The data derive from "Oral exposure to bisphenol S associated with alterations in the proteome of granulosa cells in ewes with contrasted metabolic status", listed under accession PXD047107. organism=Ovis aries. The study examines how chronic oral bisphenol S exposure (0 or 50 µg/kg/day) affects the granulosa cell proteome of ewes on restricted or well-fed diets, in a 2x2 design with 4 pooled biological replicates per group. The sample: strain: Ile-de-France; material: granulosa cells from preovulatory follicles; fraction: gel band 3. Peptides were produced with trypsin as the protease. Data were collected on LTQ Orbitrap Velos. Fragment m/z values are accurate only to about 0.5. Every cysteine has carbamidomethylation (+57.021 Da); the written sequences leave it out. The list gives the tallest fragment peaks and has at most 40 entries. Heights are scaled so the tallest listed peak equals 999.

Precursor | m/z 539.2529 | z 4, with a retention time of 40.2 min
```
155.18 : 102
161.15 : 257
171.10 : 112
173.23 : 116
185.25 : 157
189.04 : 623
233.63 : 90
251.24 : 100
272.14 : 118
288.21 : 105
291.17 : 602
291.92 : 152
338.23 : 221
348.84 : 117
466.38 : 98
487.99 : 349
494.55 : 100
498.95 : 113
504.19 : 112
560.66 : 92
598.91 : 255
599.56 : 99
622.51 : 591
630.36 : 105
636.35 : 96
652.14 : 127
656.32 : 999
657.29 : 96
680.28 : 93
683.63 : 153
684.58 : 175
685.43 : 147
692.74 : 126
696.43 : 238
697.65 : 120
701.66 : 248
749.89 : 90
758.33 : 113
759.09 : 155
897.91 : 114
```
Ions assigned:
338.23	y2 +YR
466.38	y3 +K
233.63	y3²⁺
291.17	y4²⁺ +D
696.43	y5 +N(deam)
348.84	y5²⁺
758.33	y13²⁺
897.91	y15²⁺ +DY
598.91	y15³⁺
622.51	y16³⁺ +A
189.04	b2 +TS
171.10	b2-H2O
272.14	b3-H2O
161.15	a2
656.32	y17³⁺ or b13-H2O²⁺
Likeliest peptide: TSTADYASFKVTGEN(deam)DKYR (95%)
PTMs: deamidation on N15; Chemical formula: C93H140N24O35; Mass error: -4.1 ppm; Explained intensity: 58%; Cleavages seen: 8 of 18; Measured neutral mass: 2152.982 Da